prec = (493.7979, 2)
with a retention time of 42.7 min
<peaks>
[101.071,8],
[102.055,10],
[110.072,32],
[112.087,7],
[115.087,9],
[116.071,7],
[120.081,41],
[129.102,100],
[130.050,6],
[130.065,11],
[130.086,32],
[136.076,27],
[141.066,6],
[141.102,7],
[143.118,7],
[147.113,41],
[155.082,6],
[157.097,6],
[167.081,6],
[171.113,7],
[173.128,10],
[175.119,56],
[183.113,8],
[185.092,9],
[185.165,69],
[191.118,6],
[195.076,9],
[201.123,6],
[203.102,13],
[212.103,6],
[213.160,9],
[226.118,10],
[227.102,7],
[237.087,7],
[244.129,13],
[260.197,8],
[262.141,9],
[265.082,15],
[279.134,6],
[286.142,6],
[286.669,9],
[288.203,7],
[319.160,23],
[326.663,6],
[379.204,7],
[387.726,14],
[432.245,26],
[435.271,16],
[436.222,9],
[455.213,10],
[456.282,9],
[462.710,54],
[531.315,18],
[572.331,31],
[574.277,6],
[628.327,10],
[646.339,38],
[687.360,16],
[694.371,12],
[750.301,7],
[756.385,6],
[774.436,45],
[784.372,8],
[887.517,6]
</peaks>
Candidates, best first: {"VIKDVLGDK": "99%"}
PTMs: none; Chemical formula: C44H79N11O14; Calculated monoisotopic mass: 985.5808 Da; Precursor error: +0.5 ppm; Matched intensity: 45%; Bond coverage: 8 of 8; Observed mass: 985.581 Da
Assigned peaks:
y1-H2O 129.10
a2 185.17
y7 774.44
y1 147.11
y6 646.34
y1-NH3 130.09
y4 432.25
y3 319.16
y5 531.32
y7^2 387.73
y2-H2O 244.13
y6-H2O 628.33
b4 456.28
b2 213.16
y2 262.14
y7-NH3^2 379.20
y8 887.52
LGD internal 286.14

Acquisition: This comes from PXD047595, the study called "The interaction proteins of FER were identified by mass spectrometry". Origin (species): Arabidopsis thaliana. Sample conditions: genotype: FER-GFP transgenic; treatment: FER-GFP pull-down. Proteins were proteolysed with trypsin. MS instrument: Q Exactive Plus | fragmentation: HCD.